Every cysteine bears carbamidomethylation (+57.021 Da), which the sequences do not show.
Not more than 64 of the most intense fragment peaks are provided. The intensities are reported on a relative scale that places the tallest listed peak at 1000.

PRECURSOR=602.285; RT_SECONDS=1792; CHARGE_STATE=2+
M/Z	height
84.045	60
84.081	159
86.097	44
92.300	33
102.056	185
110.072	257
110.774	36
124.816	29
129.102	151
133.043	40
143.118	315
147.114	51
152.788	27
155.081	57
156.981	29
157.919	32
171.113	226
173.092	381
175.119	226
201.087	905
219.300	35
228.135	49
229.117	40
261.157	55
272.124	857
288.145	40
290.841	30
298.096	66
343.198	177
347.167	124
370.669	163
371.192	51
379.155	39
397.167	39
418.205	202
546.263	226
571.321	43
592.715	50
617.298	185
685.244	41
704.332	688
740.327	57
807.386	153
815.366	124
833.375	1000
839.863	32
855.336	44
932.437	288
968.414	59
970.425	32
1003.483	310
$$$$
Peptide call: AEAVESAQAGDR
Confidence in the match: confident
Other candidates: nothing close
PTMs: none
Formula: C47H78N16O21
Monoisotopic mass: 1202.5527 Da
Matched intensity: 77%
Backbone bonds with an ion: 9 of 11
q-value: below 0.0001
Source protein: DNA replication licensing factor MCM6 (Mcm6, P97311)
Location: 230-241
Peak assignments:
m/z 84.05: imm. E-H2O
m/z 102.06: imm. E
m/z 143.12: AV-CO internal
m/z 171.11: AV internal
m/z 173.09: a2
m/z 175.12: y1
m/z 201.09: b2
m/z 229.12: VE internal
m/z 272.12: b3
m/z 343.20: a4
m/z 347.17: y3
m/z 371.19: b4
m/z 418.21: y4
m/z 546.26: y5
m/z 617.30: y6
m/z 704.33: y7
m/z 815.37: y8-H2O
m/z 833.38: y8
m/z 932.44: y9
m/z 1003.48: y10

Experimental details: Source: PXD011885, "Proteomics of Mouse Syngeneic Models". The origin of the sample is Mus musculus. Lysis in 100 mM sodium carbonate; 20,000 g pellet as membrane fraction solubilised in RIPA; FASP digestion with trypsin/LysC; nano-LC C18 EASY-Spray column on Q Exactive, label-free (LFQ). Experimental condition: strain: MC38; tumor type: colorectal cancer; extract: membrane-enriched fraction. Proteolysis was carried out with trypsin. The instrument was Q Exactive, and the fragmentation method was HCD.